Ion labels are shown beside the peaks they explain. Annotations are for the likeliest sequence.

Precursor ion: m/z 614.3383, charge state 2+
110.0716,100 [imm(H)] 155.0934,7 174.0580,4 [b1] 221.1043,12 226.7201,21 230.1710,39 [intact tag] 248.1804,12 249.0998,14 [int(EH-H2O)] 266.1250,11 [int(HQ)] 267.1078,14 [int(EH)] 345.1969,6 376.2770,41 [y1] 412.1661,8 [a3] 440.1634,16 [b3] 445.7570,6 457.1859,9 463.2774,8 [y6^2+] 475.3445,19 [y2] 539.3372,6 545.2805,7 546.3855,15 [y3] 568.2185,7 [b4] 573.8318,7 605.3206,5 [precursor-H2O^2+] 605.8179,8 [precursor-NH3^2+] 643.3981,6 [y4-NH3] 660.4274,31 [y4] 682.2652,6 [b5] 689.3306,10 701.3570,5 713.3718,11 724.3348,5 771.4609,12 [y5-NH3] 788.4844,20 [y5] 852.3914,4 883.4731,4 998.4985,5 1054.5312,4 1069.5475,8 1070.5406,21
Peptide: (ac)-MEHQNAVK(tmt) - 90%
Mods: acetylation on the N-terminus and a TMT 6/10/11-plex tag on K8
Calculated monoisotopic mass: 1226.6280 Da
Precursor error: +27.7 ppm
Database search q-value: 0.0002
Residues the ladder does not order: none

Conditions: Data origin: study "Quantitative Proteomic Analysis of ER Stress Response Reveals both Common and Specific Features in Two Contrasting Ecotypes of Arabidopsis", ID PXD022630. The sample originates from Arabidopsis thaliana. Sample conditions: material: whole seedlings. The peptides come from proteins digested with trypsin. Spectra were acquired by HCD fragmentation; the instrument was Q Exactive.